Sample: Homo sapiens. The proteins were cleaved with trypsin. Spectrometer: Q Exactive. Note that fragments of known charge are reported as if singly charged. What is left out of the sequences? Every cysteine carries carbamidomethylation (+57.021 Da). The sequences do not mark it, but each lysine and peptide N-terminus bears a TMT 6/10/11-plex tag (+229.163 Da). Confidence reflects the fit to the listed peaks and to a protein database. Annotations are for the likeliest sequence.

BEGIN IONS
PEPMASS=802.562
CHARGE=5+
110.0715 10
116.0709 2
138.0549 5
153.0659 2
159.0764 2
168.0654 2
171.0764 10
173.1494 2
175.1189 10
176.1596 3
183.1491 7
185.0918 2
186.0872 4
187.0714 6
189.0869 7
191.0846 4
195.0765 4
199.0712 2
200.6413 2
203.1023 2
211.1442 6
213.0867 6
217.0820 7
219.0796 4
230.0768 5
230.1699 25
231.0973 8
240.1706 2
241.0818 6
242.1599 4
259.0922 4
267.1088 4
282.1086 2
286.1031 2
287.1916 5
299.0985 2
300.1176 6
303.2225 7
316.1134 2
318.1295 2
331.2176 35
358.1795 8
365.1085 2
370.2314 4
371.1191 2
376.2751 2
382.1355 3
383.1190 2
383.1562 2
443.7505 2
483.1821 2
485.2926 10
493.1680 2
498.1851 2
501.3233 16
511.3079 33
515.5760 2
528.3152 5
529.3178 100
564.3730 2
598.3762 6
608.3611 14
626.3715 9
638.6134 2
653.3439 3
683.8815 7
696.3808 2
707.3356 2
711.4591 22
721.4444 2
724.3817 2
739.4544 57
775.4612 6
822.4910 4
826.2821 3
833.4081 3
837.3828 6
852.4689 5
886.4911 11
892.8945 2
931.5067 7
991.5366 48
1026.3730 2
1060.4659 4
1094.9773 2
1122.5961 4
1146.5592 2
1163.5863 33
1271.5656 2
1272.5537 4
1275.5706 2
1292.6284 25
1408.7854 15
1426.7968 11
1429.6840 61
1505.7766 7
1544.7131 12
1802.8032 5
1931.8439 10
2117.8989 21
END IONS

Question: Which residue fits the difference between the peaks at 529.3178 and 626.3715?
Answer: Subtraction gives 97.0537, which matches the residue mass of proline (P) (97.0528).

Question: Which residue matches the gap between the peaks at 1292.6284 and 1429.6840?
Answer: Measured gap 137.0556 versus residue mass 137.0589: a match to histidine (H).

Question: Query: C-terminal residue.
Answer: R (arginine).

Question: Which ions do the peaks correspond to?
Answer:
mz,ion
110.0715,Imm-H
159.0764,internal-GE-28
171.0764,internal-ST-18
175.1189,y1
183.1491,internal-PL-28
186.0872,internal-AN
187.0714,internal-GE
189.0869,internal-ST
191.0846,internal-M[+15.9949]A-28
199.0712,internal-SE-18
203.1023,internal-TE-28
211.1442,internal-PL
213.0867,internal-TE-18
217.0820,internal-SE
219.0796,internal-M[+15.9949]A
230.0768,internal-ND
230.1699,whole tag
231.0973,internal-TE
241.0818,internal-EE-18
259.0922,internal-EE
267.1088,internal-HE
300.1176,internal-STE-18
303.2225,a1
316.1134,internal-GEE
318.1295,internal-STE
331.2176,b1
358.1795,internal-PLM[+15.9949]
382.1355,internal-EDH
443.7505,y5-18^2
501.3233,a3
511.3079,b3-18
515.5760,y11^3
529.3178,b3
598.3762,a4
608.3611,b4-18
626.3715,b4
711.4591,a5
721.4444,b5-18
739.4544,b5
775.4612,y4
822.4910,b6-64
837.3828,y12^2
886.4911,b6
892.8945,y13-18^2
991.5366,y6
1094.9773,y17^2
1122.5961,b9-64
1146.5592,y8-17
1163.5863,y8
1292.6284,y9
1429.6840,y10
1544.7131,y11
1802.8032,y13
1931.8439,y14
2117.8989,y16

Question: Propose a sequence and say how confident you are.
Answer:
#1 TPTPLM[+15.9949]ANDSTETSEAGEEEEDHEGDSENKER, probability 0.99

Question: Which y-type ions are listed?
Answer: y1, y4, y6, y8, y9, y10, y11, y12, y13, y14, y16 and y17.